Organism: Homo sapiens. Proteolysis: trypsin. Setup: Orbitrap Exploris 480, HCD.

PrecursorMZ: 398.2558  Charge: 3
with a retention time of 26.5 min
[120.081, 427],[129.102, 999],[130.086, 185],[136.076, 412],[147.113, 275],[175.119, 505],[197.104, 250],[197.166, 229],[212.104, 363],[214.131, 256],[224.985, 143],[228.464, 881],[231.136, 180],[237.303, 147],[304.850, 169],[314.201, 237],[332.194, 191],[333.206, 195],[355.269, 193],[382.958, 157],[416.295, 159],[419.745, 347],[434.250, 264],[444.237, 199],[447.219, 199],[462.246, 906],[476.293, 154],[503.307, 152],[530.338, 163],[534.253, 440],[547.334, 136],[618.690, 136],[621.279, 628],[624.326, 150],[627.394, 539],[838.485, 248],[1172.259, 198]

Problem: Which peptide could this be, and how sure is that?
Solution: KLIPNPNKIR [confident]

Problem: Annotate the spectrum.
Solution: 175.119: y1, 314.201: y5++, 355.269: b3, 416.295: y3, 419.745: y7++, 476.293: y8++, 530.338: y4, 627.394: y5, 838.485: y7